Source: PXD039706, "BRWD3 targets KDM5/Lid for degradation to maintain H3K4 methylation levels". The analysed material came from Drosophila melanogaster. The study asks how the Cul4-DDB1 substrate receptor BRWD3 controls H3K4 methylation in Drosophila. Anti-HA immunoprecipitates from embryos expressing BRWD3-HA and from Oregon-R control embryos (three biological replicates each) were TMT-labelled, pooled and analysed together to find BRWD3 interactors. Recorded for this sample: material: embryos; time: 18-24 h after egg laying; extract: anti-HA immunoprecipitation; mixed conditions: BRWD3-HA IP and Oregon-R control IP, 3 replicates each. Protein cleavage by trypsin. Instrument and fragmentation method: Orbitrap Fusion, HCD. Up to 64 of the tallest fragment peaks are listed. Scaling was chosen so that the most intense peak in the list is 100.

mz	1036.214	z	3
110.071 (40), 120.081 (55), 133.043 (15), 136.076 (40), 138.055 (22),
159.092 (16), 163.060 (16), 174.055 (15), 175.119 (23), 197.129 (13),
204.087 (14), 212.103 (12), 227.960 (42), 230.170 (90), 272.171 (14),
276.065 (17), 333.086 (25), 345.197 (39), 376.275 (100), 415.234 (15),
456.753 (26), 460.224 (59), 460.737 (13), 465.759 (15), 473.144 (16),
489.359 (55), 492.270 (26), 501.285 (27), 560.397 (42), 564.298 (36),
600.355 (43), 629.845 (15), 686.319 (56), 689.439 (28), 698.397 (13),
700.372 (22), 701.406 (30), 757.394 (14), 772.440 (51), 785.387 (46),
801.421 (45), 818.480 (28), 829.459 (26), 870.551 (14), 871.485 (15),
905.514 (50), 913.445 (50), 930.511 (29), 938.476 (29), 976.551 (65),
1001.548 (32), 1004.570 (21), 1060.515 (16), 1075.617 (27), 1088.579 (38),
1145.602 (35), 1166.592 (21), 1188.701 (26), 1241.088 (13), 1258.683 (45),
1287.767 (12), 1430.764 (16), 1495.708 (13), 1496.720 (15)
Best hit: [TMT6plex]-N[Deamidated]GVVTAGTASGIC[Carbamidomethyl]DGASAVIVASEEALK[TMT6plex]
Probability correct: 98%
PTMs: a TMT 6/10/11-plex tag on the N-terminus, deamidation on N1, carbamidomethylation on C13 and a TMT 6/10/11-plex tag on K28; Calculated mass: 3105.6269 Da; Explained intensity: 50%
Fragment assignments: 133.043 immonium C(cam), 230.170 whole tag, 276.065 int C[Carbamidomethyl]D, 333.086 int C[Carbamidomethyl]DG, 345.197 b1+, 376.275 y1+, 489.359 y2+, 501.285 b3+, 560.397 y3+, 600.355 b4+, 689.439 y4+, 701.406 b5+, 772.440 b6+, 818.480 y5+, 829.459 b7+, 905.514 y6+, 930.511 b8+, 976.551 y7+, 1001.548 b9+, 1075.617 y8+, 1088.579 b10+, 1145.602 b11+, 1188.701 y9+, 1258.683 b12+, 1287.767 y10+